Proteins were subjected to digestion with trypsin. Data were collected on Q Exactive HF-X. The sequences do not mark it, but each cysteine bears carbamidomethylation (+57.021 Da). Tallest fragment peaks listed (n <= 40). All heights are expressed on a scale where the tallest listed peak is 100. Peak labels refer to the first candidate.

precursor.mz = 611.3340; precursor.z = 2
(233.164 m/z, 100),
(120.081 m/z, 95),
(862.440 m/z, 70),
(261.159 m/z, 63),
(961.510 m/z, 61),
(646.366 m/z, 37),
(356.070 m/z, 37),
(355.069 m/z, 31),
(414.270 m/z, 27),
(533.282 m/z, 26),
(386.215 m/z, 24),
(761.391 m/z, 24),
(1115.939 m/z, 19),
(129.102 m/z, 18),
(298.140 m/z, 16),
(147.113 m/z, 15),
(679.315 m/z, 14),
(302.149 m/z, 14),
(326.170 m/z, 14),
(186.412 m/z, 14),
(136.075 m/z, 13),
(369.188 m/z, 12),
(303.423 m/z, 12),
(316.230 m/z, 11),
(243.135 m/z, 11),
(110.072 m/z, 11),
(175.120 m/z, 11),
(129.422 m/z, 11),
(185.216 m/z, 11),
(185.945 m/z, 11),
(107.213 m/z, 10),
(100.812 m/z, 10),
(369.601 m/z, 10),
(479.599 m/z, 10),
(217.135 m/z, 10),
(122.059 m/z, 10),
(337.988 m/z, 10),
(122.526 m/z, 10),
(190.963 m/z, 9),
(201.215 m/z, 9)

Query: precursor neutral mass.
1220.653 Da, where the mass equals 2 times (m/z − 1.00728).

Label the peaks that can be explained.
m/z 175.120: y1
m/z 386.215: y4
m/z 533.282: y5
m/z 646.366: y6
m/z 761.391: y7
m/z 862.440: y8
m/z 961.510: y9
m/z 261.159: b2
m/z 369.188: y4-NH3
m/z 233.164: a2
m/z 302.149: internal FPG
m/z 120.081: imm. F

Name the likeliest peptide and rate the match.
FIVTDIFPGGR - 99%

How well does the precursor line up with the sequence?
The mass error is -1.6 ppm, as the calculated m/z is 611.3350.

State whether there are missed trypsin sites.
Zero missed sites.

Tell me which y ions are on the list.
y1, y4, y5, y6, y7, y8 and y9.

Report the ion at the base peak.
The ion a2 gives the peak at m/z 233.164; it corresponds to the first 2 residues (FI), charge 1+, minus CO.